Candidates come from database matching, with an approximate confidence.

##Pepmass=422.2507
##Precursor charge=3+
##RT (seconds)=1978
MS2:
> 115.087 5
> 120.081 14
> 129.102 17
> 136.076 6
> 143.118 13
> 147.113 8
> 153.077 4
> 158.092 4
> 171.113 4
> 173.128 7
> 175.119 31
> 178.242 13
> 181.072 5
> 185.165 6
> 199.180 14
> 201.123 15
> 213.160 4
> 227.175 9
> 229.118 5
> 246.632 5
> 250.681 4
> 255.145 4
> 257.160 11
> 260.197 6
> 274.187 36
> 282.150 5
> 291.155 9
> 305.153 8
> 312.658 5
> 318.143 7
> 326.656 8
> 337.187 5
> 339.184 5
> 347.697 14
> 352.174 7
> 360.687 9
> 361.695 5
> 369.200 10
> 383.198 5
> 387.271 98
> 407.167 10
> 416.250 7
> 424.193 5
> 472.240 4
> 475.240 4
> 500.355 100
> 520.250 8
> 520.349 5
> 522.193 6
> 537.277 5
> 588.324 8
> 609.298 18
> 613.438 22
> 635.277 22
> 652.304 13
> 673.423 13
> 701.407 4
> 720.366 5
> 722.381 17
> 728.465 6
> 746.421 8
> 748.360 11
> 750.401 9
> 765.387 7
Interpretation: (+43.01)-HKDIDILIVR
Conf.: 85%
Other contenders: anything else, 15%
Formula: C56H97N17O16; Precursor error: +0.3 ppm; Intensity explained: 65%; Bond coverage: 8 of 9; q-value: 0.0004; Order not fixed by the main ion series: K2-D3
Fragment annotation: 175.119 y1 | 274.187 y2 | 387.271 y3 | 500.355 y4 | 250.681 y4^2 | 613.438 y5 | 728.465 y6 | 181.072 b1 | 424.193 b3 | 537.277 b4 | 652.304 b5 | 326.656 b5^2 | 765.387 b6 | 383.198 b6^2 | 158.092 y1-NH3 | 257.160 y2-NH3 | 291.155 b2-H2O | 407.167 b3-NH3 | 520.250 b4-NH3 | 635.277 b5-NH3 | 318.143 b5-NH3^2 | 748.360 b6-NH3 | 153.077 a1 | 416.250 precursor-H2O^3 | 185.165 internal IV-CO | 199.180 internal IL-CO | 201.123 internal DI-CO | 213.160 internal IV | 227.175 internal IL | 229.118 internal DI | 472.240 internal KDID

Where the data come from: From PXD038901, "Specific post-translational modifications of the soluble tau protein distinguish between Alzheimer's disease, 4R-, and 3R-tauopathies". Organism: Homo sapiens. Sarkosyl fractionation of cortex; soluble tau immunoprecipitated (HJ8.7), insoluble pellet urea-solubilised; trypsin digestion; nanoLC C18, Orbitrap Fusion Lumos, DDA HCD for PTMs and SureQuant PRM with AQUA peptides for isoforms. Sample conditions: material: post mortem brain cortex. Enzyme: trypsin. Fragmentation: HCD; instrument: Orbitrap Fusion Lumos.